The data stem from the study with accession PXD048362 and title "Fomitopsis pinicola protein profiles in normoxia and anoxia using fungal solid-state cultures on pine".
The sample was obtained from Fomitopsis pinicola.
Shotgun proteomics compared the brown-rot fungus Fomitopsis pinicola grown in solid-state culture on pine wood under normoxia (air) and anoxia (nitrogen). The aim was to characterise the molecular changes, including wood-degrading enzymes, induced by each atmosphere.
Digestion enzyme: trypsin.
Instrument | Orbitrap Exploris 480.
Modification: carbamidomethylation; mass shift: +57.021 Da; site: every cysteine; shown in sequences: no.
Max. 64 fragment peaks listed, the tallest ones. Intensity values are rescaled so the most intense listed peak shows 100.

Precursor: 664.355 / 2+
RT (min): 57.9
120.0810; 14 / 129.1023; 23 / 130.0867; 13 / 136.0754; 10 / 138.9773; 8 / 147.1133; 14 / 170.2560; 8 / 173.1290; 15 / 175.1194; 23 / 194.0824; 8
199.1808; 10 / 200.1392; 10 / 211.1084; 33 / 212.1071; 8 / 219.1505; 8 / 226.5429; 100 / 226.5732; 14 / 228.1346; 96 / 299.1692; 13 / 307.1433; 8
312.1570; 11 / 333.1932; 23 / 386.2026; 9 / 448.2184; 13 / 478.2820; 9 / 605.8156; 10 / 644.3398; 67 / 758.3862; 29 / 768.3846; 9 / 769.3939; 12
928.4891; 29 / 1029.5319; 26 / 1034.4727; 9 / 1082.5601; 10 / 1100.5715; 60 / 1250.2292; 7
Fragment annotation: 147.1133 y1 +K, 333.1932 y2 +W, 448.2184 y3 +D, 644.3398 y5 +PV, 758.3862 y6 +N, 928.4891 y8 +GL, 1029.5319 y9 +T, 1100.5715 y10 +A, 228.1346 b2 +VQ, 299.1692 b3 +A, 129.1023 y1-H2O, 130.0867 y1-NH3, 1082.5601 y10-H2O, 605.8156 y11-H2O 2+, 211.1084 b2-NH3, 200.1392 a2, 312.1570 internal PVD, 386.2026 internal TGLN
Candidate: VQATGLNPVDWK (confident, 99%)
Chemical formula: C60H94N16O18 | Backbone bonds with an ion: 8 of 11